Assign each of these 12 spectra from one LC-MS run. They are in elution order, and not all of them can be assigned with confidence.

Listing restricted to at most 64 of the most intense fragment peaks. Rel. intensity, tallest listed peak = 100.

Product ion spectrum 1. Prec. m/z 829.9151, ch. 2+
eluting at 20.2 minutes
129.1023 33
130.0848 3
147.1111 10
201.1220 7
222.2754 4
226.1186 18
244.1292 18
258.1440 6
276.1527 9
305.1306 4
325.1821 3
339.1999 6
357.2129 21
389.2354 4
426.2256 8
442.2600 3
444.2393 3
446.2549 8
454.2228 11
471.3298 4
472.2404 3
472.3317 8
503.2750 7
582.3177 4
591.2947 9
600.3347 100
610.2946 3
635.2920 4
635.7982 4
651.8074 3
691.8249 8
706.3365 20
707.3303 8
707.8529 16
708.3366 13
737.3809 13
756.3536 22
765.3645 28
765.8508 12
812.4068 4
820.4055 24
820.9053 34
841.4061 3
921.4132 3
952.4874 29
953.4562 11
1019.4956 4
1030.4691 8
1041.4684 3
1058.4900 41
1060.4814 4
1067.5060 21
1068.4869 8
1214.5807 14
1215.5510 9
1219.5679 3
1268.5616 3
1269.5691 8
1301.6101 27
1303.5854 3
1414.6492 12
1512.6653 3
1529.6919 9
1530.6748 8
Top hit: KDISFDSQHPGGLEK selected as M+1
ID confidence: 99%
Lower-ranked matches: nothing close
Marked peaks: 600.3347 (y(6)+), 1058.4900 (b(9)+), 820.9053 (precursor-NH3++), 129.1023 (y(1)-H2O+), 952.4874 (y(9)+), 765.3645 (y(14)++), 1301.6101 (y(12)+), 820.4055 (precursor-H2O++), 756.3536 (b(14)++), 1067.5060 (y(10)+), 357.2129 (b(3)+), 706.3365 (b(6)+), 226.1186 (b(2)-H2O+), 244.1292 (b(2)+), 707.8529 (y(13)++), 1214.5807 (y(11)+), 737.3809 (y(7)+), 454.2228 (int. PGGLE), 147.1111 (y(1)+), 1529.6919 (y(14)+), 276.1527 (y(2)+), 691.8249 (b(13)++), 426.2256 (b(4)-H2O+), 1269.5691 (b(12)+), 446.2549 (y(4)+), 201.1220 (int. IS), 503.2750 (y(5)+), 339.1999 (b(3)-H2O+), 258.1440 (y(2)-H2O+), 582.3177 (y(6)-H2O+), 389.2354 (y(3)+), 635.7982 (b(12)++ M+1), 635.2920 (b(12)++), 921.4132 (b(8)+), 130.0848 (y(1)-NH3+), 444.2393 (b(4)+), 325.1821 (int. PGGL), 1041.4684 (b(9)-NH3+), 1512.6653 (y(14)-NH3+)

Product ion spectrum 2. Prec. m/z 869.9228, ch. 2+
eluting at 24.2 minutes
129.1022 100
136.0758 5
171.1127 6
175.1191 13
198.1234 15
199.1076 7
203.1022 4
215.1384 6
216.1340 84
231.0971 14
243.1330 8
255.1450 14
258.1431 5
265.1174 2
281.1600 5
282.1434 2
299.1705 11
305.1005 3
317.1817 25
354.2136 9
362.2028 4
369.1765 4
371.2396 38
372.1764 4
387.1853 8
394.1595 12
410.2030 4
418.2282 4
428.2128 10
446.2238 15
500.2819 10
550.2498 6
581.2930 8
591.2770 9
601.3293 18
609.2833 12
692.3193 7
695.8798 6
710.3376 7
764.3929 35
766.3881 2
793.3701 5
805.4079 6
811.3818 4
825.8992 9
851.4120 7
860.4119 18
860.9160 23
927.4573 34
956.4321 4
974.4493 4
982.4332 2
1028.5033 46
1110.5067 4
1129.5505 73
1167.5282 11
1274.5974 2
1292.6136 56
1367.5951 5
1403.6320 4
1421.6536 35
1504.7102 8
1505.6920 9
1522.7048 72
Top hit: SKTEYTTYYTEPVR selected as M+1
ID confidence: 99%
Lower-ranked matches: nothing close
Marked peaks: 216.1340 (b(2)+), 1129.5505 (y(9)+), 1522.7048 (y(12)+), 1292.6136 (y(10)+), 1028.5033 (y(8)+), 371.2396 (y(3)+), 1421.6536 (y(11)+), 764.3929 (y(6)+), 927.4573 (y(7)+), 317.1817 (b(3)+), 860.9160 (precursor-H2O++ M+1), 601.3293 (y(5)+), 860.4119 (precursor-H2O++), 198.1234 (b(2)-H2O+), 446.2238 (b(4)+), 231.0971 (int. TE), 175.1191 (y(1)+), 609.2833 (b(5)+), 394.1595 (int. TEY), 299.1705 (b(3)-H2O+), 428.2128 (b(4)-H2O+), 500.2819 (y(4)+), 591.2770 (b(5)-H2O+), 354.2136 (y(3)-NH3+), 825.8992 (y(13)++), 581.2930 (a(5)+), 710.3376 (b(6)+), 692.3193 (b(6)-H2O+), 199.1076 (b(2)-NH3+), 1367.5951 (b(11)+), 136.0758 (imm(Y)), 793.3701 (b(7)-H2O+), 956.4321 (b(8)-H2O+), 811.3818 (b(7)+), 418.2282 (a(4)+), 974.4493 (b(8)+), 203.1022 (int. TT), 265.1174 (int. YT), 1274.5974 (y(10)-H2O+)

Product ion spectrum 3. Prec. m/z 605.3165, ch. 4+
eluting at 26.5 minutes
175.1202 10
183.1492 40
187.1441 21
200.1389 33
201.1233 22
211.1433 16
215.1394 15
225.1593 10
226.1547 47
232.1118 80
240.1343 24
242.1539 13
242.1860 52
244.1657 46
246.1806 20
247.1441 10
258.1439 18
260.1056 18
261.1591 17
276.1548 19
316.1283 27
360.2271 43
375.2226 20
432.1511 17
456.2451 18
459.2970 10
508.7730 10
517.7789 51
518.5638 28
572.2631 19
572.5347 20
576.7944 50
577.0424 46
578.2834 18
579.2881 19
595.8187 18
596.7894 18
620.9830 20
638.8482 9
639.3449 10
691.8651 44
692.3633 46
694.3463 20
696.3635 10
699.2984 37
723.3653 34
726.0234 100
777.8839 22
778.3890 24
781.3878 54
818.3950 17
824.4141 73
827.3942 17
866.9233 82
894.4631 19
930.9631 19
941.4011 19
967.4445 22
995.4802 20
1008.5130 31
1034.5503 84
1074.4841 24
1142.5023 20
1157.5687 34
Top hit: LKWEKPEDDGGKPITGYQVEK selected as M+1
ID confidence: 99%
Lower-ranked matches: nothing close
Marked peaks: 726.0234 (y(19)+++), 1034.5503 (y(9)+), 866.9233 (y(16)++), 824.4141 (y(7)+), 242.1860 (b(2)+), 517.7789 (y(9)++), 576.7944 (y(20)++++), 577.0424 (y(20)++++ M+1), 723.3653 (y(6)+), 1008.5130 (b(8)-H2O+), 620.9830 (y(17)+++), 375.2226 (y(3)+), 894.4631 (b(7)-NH3+), 930.9631 (y(17)++), 276.1548 (y(2)+), 258.1439 (y(2)-H2O+), 578.2834 (y(16)+++), 818.3950 (y(15)++), 508.7730 (y(9)-H2O++), 696.3635 (y(13)++), 225.1593 (b(2)-NH3+), 639.3449 (y(12)++ M+1), 638.8482 (y(12)++)

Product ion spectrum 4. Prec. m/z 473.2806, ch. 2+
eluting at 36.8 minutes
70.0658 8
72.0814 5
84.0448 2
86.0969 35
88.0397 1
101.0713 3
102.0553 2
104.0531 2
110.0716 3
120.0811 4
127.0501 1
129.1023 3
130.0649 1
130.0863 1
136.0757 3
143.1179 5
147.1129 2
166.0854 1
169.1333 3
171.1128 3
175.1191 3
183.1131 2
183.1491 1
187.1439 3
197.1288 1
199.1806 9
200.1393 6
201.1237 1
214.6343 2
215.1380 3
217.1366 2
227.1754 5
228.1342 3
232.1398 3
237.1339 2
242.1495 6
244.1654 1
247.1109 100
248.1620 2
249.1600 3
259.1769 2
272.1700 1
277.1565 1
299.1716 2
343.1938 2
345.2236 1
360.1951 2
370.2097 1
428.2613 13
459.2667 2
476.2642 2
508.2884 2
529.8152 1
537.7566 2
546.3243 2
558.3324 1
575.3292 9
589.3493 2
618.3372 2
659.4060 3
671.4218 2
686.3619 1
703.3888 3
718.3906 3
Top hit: GDILNAITK selected as M+1
ID confidence: 30%
Lower-ranked matches: nothing close
Marked peaks: 86.0969 (imm(L/I)), 129.1023 (y(1)-H2O+), 659.4060 (y(6)+), 147.1129 (y(1)+), 546.3243 (y(5)+), 248.1620 (y(2)+), 130.0863 (y(1)-NH3+), 88.0397 (imm(D))

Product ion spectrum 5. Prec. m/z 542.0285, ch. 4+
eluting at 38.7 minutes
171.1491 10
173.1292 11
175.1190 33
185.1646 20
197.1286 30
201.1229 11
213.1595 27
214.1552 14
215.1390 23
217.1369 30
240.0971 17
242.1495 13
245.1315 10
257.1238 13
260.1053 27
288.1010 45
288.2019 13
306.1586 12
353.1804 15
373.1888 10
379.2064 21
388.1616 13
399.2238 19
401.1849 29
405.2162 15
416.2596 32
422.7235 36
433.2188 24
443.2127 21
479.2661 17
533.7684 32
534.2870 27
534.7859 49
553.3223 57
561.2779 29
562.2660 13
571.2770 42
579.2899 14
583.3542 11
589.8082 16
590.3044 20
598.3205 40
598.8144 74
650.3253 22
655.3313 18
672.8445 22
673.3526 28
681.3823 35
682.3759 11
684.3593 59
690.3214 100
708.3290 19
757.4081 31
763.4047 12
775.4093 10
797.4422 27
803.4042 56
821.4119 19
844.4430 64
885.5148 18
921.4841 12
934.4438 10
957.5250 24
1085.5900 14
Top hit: ELAHQQ(deam)IMQQIYQHQLR
ID confidence: 90%
Lower-ranked matches: ELAHQ(deam)QIMQQIYQHQLR (confidence 10%)
Marked peaks for the leading candidate: 690.3214 (b(6)-H2O+), 598.8144 (y(9)-NH3++), 844.4430 (y(6)+), 553.3223 (y(4)+), 803.4042 (b(7)-H2O+), 534.7859 (y(8)-NH3++), 422.7235 (y(6)++), 681.3823 (y(5)+), 175.1190 (y(1)+), 416.2596 (y(3)+), 217.1369 (int. IM-CO), 561.2779 (b(5)-H2O+), 673.3526 (y(10)++ M+1), 260.1053 (int. MQ), 433.2188 (b(4)-H2O+), 957.5250 (y(7)+), 215.1390 (a(2)+), 672.8445 (y(10)++), 379.2064 (int. HQL), 821.4119 (b(7)+), 708.3290 (b(6)+), 479.2661 (y(7)++), 405.2162 (y(9)+++), 214.1552 (int. QI-CO), 1085.5900 (y(8)+), 579.2899 (b(5)+), 288.2019 (y(2)+), 257.1238 (int. QQ), 562.2660 (b(5)-NH3+), 388.1616 (int. MQQ), 242.1495 (int. QI), 245.1315 (int. IM), 934.4438 (b(8)-H2O+), 373.1888 (int. IMQ)

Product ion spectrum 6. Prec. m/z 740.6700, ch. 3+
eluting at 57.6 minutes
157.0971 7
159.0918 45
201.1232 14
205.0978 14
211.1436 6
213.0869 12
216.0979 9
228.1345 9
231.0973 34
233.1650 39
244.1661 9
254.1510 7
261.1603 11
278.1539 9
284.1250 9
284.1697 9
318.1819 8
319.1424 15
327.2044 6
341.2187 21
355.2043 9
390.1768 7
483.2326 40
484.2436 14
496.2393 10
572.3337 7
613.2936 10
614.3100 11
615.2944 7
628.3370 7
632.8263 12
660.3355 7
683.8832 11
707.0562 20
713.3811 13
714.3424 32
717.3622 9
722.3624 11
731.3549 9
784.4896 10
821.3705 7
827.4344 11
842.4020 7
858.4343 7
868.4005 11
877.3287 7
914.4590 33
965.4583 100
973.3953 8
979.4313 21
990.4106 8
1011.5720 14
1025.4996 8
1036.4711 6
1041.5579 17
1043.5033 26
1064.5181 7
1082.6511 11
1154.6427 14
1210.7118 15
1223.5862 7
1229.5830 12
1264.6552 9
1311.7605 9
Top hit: FGNAEQDDLWESLTEEAHK selected as M+1
ID confidence: 99%
Lower-ranked matches: nothing close
Marked peaks: 159.0918 (imm(W)), 914.4590 (y(8)+), 714.3424 (y(6)+), 1043.5033 (y(9)+), 319.1424 (b(3)+), 484.2436 (y(4)+), 205.0978 (b(2)+), 1229.5830 (y(10)+), 827.4344 (y(7)+), 613.2936 (y(5)+), 284.1697 (y(2)+), 355.2043 (y(3)+), 990.4106 (b(9)+), 1025.4996 (y(9)-H2O+), 973.3953 (b(9)-NH3+), 390.1768 (b(4)+), 615.2944 (y(10)++), 877.3287 (b(8)+), 1036.4711 (y(18)++)

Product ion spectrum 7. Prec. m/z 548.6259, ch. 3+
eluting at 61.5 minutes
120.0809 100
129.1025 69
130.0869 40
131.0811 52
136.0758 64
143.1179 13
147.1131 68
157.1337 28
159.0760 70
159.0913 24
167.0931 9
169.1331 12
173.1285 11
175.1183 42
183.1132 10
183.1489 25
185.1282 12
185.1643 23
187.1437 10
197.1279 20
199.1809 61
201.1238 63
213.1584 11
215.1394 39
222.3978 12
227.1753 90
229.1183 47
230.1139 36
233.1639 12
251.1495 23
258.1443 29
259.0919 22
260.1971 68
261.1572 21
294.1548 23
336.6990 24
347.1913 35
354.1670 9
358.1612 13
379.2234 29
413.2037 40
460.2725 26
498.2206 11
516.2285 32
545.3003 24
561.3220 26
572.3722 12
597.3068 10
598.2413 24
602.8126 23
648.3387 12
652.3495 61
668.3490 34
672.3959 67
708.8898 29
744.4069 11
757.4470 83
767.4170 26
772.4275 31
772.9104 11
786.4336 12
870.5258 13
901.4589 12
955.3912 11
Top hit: SAVEEILDNPSIDIK selected as M+1
ID confidence: 99%
Lower-ranked matches: nothing close
Marked peaks: 159.0760 (b(2)+), 129.1025 (y(1)-H2O+), 260.1971 (y(2)+), 147.1131 (y(1)+), 672.3959 (y(6)+), 131.0811 (a(2)+), 413.2037 (int. PSID), 130.0869 (y(1)-NH3+), 516.2285 (b(5)+), 258.1443 (b(3)+), 336.6990 (y(6)++), 358.1612 (int. VEE), 786.4336 (y(7)+), 901.4589 (y(8)+), 498.2206 (b(5)-H2O+)

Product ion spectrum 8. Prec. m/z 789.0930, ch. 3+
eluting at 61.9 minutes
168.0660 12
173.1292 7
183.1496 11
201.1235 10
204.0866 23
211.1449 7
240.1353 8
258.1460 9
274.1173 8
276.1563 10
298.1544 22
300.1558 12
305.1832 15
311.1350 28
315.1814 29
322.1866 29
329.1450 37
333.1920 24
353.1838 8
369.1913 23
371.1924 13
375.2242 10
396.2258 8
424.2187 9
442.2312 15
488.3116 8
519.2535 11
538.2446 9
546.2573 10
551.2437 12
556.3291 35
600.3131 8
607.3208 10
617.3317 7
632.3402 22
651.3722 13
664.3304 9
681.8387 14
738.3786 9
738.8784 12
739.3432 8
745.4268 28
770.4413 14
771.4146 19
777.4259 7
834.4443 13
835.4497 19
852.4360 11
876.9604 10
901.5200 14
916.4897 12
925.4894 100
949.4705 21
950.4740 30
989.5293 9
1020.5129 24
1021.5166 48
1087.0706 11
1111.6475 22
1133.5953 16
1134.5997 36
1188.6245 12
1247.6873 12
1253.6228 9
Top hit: LSWKPPLDDGGSPILHYIVEK selected as M+1
ID confidence: 99%
Lower-ranked matches: nothing close
Marked peaks: 925.4894 (y(17)++), 556.3291 (y(9)++), 369.1913 (b(3)-H2O+), 1111.6475 (y(9)+), 771.4146 (y(6)-NH3+), 901.5200 (y(7)+), 651.3722 (y(5)+), 916.4897 (y(17)-H2O++), 201.1235 (b(2)+), 375.2242 (y(3)+), 276.1563 (y(2)+), 876.9604 (y(16)++), 258.1460 (y(2)-H2O+), 1253.6228 (b(12)+), 989.5293 (y(18)++), 488.3116 (y(4)+), 173.1292 (a(2)+)

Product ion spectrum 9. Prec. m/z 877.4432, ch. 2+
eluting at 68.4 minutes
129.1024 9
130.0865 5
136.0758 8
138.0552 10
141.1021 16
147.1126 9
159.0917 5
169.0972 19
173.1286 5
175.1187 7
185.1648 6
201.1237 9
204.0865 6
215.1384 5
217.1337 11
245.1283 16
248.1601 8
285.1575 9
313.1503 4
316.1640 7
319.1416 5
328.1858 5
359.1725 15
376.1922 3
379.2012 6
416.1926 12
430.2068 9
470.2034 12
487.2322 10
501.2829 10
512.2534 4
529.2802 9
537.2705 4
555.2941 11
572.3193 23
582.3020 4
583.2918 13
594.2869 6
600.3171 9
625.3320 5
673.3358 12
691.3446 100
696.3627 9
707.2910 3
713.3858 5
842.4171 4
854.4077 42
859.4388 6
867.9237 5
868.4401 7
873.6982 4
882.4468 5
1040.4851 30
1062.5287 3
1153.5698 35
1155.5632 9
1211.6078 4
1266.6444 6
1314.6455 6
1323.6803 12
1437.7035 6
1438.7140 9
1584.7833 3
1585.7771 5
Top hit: APFNGILWYPGGTMTK selected as M+1
ID confidence: 99%
Lower-ranked matches: nothing close
Marked peaks: 691.3446 (y(7)+), 854.4077 (y(8)+), 1153.5698 (y(10)+), 1040.4851 (y(9)+), 572.3193 (a(6)+), 169.0972 (b(2)+), 245.1283 (int. PF), 141.1021 (a(2)+), 359.1725 (int. PFN), 583.2918 (b(6)-NH3+), 470.2034 (b(5)-NH3+), 1323.6803 (y(12)+), 416.1926 (int. PFNG), 673.3358 (y(7)-H2O+), 217.1337 (int. PF-CO), 487.2322 (b(5)+), 600.3171 (b(6)+), 430.2068 (b(4)+), 1438.7140 (y(13)+ M+1), 147.1126 (y(1)+), 129.1024 (y(1)-H2O+), 285.1575 (int. NGI), 529.2802 (int. PFNGI), 696.3627 (b(7)-NH3+), 136.0758 (imm(Y)), 248.1601 (y(2)+), 868.4401 (precursor-NH3++), 316.1640 (b(3)+), 1437.7035 (y(13)+), 379.2012 (y(3)+), 594.2869 (y(6)+), 1266.6444 (y(11)+), 713.3858 (b(7)+), 319.1416 (int. FNG), 130.0865 (y(1)-NH3+), 867.9237 (precursor-H2O++), 1585.7771 (y(14)+ M+1), 159.0917 (imm(W)), 882.4468 (b(8)-NH3+), 313.1503 (int. PGGT), 582.3020 (b(6)-H2O+), 537.2705 (y(5)+), 1062.5287 (b(9)+), 1584.7833 (y(14)+)

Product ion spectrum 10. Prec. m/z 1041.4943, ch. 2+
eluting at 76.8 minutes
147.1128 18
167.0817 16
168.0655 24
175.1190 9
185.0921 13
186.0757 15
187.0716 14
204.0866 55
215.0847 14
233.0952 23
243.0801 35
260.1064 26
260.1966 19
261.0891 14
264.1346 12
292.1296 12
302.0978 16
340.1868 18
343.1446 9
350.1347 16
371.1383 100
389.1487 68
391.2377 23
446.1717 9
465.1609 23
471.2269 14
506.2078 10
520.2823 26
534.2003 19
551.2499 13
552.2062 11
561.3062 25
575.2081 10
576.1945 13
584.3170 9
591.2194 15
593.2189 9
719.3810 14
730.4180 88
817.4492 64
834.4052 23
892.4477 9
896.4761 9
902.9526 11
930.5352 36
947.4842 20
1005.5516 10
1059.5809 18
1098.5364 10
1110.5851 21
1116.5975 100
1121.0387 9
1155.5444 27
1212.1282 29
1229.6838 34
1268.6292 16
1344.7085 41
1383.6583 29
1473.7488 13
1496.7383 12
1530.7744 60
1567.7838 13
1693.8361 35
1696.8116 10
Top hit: Q(deam)MQYGEDLGELSPIEMLK
ID confidence: 98%
Lower-ranked matches: nothing close
Marked peaks: 1116.5975 (y(10)+), 371.1383 (b(3)-H2O+), 730.4180 (y(6)+), 389.1487 (b(3)+), 817.4492 (y(7)+), 1530.7744 (y(14)+), 1344.7085 (y(12)+), 930.5352 (y(8)+), 1693.8361 (y(15)+), 243.0801 (b(2)-H2O+), 1229.6838 (y(11)+), 520.2823 (y(4)+), 260.1064 (int. MQ), 391.2377 (y(3)+), 465.1609 (int. YGED), 233.0952 (a(2)+), 534.2003 (b(4)-H2O+), 260.1966 (y(2)+), 147.1128 (y(1)+), 1059.5809 (y(9)+), 340.1868 (int. PIE), 350.1347 (int. YGE), 167.0817 (int. SP-H2O), 302.0978 (int. GED), 591.2194 (b(5)-H2O+), 471.2269 (int. PIEM), 187.0716 (int. GE), 261.0891 (b(2)+), 1473.7488 (y(13)+), 185.0921 (int. SP), 264.1346 (int. QY-CO), 292.1296 (int. QY)

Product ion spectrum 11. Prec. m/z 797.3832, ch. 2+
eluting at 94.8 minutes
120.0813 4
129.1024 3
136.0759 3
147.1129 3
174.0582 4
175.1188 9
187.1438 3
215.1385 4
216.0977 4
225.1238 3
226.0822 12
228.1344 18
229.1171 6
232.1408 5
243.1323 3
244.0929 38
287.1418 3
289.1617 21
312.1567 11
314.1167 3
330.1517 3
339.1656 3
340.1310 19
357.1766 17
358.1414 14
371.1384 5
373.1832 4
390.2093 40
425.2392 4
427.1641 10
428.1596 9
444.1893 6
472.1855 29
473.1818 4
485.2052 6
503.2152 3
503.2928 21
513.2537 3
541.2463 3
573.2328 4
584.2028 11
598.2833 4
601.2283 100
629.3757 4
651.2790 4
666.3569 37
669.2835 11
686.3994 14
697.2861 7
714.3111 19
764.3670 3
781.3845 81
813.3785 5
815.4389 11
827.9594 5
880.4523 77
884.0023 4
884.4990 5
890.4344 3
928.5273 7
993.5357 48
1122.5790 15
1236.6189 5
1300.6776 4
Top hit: C(pyrocam)TLNELVDYITGGR
ID confidence: 70%
Lower-ranked matches: nothing close
Marked peaks: 601.2283 (b(5)+), 781.3845 (y(7)+), 880.4523 (y(8)+), 993.5357 (y(9)+), 390.2093 (y(4)+), 244.0929 (int. NE), 666.3569 (y(6)+), 472.1855 (b(4)+), 289.1617 (y(3)+), 503.2928 (y(5)+), 714.3111 (b(6)+), 340.1310 (b(3)-H2O+), 228.1344 (int. LN), 357.1766 (int. LNE), 1122.5790 (y(10)+), 358.1414 (b(3)+), 226.0822 (int. NE-H2O), 584.2028 (b(5)-NH3+), 175.1188 (y(1)+), 697.2861 (b(6)-NH3+), 444.1893 (a(4)+), 1236.6189 (y(11)+), 813.3785 (b(7)+), 232.1408 (y(2)+), 215.1385 (int. TL), 373.1832 (y(4)-NH3+), 216.0977 (int. TGG), 573.2328 (a(5)+), 243.1323 (int. EL), 330.1517 (a(3)+), 136.0759 (imm(Y)), 339.1656 (int. LNE-H2O), 225.1238 (int. EL-H2O), 187.1438 (int. TL-CO)

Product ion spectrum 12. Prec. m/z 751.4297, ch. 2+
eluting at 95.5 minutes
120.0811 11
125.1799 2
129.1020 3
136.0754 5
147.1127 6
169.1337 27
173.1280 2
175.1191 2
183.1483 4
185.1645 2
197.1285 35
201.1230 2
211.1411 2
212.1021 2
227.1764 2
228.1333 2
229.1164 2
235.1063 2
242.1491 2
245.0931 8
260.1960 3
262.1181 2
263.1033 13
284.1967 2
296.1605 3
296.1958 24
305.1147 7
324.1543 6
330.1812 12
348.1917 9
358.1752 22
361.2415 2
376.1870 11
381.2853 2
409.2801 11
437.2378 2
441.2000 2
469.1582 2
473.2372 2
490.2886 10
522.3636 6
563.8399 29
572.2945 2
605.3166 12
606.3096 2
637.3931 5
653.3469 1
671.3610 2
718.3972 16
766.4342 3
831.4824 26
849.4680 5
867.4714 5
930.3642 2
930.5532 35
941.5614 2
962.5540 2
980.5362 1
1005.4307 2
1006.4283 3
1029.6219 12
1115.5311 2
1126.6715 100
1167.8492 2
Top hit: FS(fo)IPVVLLDETLK
ID confidence: 65%
Lower-ranked matches: (fo)-FSIPVVLLDETLK (confidence 25%)
Marked peaks for the leading candidate: 1126.6715 (y(10)+), 197.1285 (int. PV), 930.5532 (y(8)+), 563.8399 (y(10)++), 169.1337 (int. PV-CO), 831.4824 (y(7)+), 296.1958 (int. PVV), 358.1752 (b(3)-H2O+), 718.3972 (y(6)+), 263.1033 (b(2)+), 605.3166 (y(5)+), 1029.6219 (y(9)+), 120.0811 (imm(F)), 409.2801 (int. IPVV), 376.1870 (b(3)+), 490.2886 (y(4)+), 348.1917 (a(3)+), 245.0931 (b(2)-H2O+), 147.1127 (y(1)+), 522.3636 (int. PVVLL), 637.3931 (int. PVVLLD), 129.1020 (y(1)-H2O+), 260.1960 (y(2)+), 361.2415 (y(3)+), 235.1063 (a(2)+), 473.2372 (b(4)+), 201.1230 (int. S(fo)I-CO), 227.1764 (int. LL), 229.1164 (int. S(fo)I)

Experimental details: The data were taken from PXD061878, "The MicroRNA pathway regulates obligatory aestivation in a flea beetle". The material is from Psylliodes chrysocephalus. Sample conditions: material: whole body, adult females (pool of 4). Cleaved with trypsin. The instrument in this experiment was Q Exactive; ions were fragmented by HCD.